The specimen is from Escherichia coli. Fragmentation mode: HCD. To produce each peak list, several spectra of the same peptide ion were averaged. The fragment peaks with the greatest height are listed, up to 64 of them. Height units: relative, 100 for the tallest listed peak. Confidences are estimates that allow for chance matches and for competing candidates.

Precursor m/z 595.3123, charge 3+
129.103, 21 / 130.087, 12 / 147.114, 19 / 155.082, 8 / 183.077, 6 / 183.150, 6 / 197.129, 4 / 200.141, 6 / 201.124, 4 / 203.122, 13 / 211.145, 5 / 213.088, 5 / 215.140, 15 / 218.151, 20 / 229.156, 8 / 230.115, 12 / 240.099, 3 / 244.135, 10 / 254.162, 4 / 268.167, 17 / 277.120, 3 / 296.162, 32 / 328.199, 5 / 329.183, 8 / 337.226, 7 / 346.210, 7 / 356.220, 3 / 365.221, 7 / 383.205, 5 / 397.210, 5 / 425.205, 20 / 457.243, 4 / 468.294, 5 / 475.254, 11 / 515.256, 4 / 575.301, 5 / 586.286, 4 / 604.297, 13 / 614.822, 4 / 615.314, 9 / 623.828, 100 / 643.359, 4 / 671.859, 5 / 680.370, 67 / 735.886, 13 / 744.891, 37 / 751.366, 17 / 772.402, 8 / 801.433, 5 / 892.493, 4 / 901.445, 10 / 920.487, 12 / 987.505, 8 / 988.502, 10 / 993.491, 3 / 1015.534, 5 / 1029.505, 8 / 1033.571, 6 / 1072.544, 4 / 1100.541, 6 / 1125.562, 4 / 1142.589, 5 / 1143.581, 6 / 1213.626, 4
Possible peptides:
1) Q[Gln->pyro-Glu]ALELPRELFEEQAK	almost certain
Modified residues: cyclisation to pyroglutamate on Q1
Monoisotopic mass: 1782.9152 Da
Cleavages seen: 13 of 14
From protein: Trigger factor (tig, P0A850)
Location: 328-342
Order not fixed by the main ion series: Q1-A2
Annotation:
ion	m/z
y10^2	623.828
y11^2	680.370
y12^2	744.891
b3	296.162
y1-H2O	129.103
b4	425.205
y2	218.151
y1	147.114
a3	268.167
y6	751.366
y12-H2O^2	735.886
y5	604.297
y1-NH3	130.087
b8	920.487
y4	475.254
y10-NH3^2	615.314
internal PRELFE	772.402
a2	155.082
y3-NH3	329.183
y3	346.210
internal LP-CO	183.150
y2-H2O	200.141
b2	183.077
b9	1033.571
a4	397.210
y3-H2O	328.199
y11-NH3^2	671.859
internal LP	211.145
internal PRE	383.205
y13^2	801.433
y9^2	575.301
y2-NH3	201.124
y4-H2O	457.243
internal PRELF	643.359
y5-H2O	586.286
a8	892.493
internal PR	254.162
y10-H2O^2	614.822
internal FE	277.120
internal LEL	356.220
y8	993.491